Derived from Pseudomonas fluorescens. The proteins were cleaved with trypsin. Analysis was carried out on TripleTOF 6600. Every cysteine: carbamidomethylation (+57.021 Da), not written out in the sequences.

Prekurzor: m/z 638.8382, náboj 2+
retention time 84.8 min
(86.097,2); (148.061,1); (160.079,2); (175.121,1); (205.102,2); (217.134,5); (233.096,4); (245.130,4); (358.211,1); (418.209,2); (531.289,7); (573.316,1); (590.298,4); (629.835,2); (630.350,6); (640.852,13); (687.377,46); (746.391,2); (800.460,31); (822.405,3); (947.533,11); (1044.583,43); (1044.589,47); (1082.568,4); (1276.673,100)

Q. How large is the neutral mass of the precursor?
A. 1275.662 Da, calculated as (m/z − 1.00728) × 2.

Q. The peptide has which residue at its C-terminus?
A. R = arginine.

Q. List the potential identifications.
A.
  MTPFLGVLQDR (prob. 99%)

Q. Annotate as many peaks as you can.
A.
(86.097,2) L/I immonium; (148.061,1) n/a; (160.079,2) n/a; (175.121,1) y1; (205.102,2) a2; (217.134,5) internal PF-CO; (233.096,4) b2; (245.130,4) internal PF; (358.211,1) internal PFL; (418.209,2) y3; (531.289,7) y4; (573.316,1) y10++; (590.298,4) b5; (629.835,2) parent-H2O++; (630.350,6) y5; (640.852,13) n/a; (687.377,46) y6; (746.391,2) b7; (800.460,31) y7; (822.405,3) n/a; (947.533,11) y8; (1044.583,43) y9; (1044.589,47) n/a; (1082.568,4) n/a; (1276.673,100) parent

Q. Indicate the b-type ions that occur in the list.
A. b2, b5 and b7.

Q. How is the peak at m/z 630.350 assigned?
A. The ion y5 gives the peak at m/z 630.350; it corresponds to the last 5 residues (VLQDR), charge 1+.

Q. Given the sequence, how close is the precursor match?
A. Calculated m/z: 638.8395; error: -2.1 ppm.